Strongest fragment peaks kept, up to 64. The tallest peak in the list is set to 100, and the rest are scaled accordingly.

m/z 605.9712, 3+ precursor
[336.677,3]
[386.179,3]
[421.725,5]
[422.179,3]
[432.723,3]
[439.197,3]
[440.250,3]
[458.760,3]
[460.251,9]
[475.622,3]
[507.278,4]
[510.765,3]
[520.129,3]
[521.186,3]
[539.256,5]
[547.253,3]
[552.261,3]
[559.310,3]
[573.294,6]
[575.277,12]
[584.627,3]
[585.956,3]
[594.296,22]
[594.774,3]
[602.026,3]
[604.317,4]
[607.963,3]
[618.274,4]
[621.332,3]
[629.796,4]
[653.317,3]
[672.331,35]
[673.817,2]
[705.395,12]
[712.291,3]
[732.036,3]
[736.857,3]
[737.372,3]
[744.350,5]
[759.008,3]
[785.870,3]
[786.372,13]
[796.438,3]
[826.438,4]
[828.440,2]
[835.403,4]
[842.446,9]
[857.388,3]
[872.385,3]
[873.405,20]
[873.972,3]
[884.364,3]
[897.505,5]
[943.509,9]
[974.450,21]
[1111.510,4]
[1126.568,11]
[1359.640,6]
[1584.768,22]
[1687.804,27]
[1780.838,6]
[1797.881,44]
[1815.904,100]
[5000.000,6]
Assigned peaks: {"internal TFH": 386.179, "b7(2+)": 421.725, "b4-NH3": 440.250, "y4": 460.251, "y10-H2O(2+)": 547.253, "y5": 575.277, "y11(2+)": 629.796, "y6": 672.331, "b6": 705.395, "y13(2+)": 736.857, "y7": 786.372, "y15-H2O(2+)": 835.403, "b7": 842.446, "y8": 873.405, "b8": 943.509, "y9": 974.450, "y10": 1111.510, "b10-H2O": 1126.568, "y12": 1359.640, "b14": 1584.768, "y15": 1687.804, "precursor": 1815.904}
Potential peptides: {"KTNITFHTSNPDLDGR": 0.99}
Modified residues: none
Monoisotopic mass: 1814.8911 Da
Error: +0.4 ppm
Explained intensity: 63%
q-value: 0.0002
Neutral mass: 1814.892 Da
Order taken from the database: T2-N3, L13-D14, G15-R16

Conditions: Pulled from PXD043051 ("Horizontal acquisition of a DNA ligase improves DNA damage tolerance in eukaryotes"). The biological material was derived from Adineta vaga. Conditions of this sample: material: whole animal soluble protein extract. The proteins were cleaved with trypsin. The experiment used timsTOF Pro as its mass spectrometer.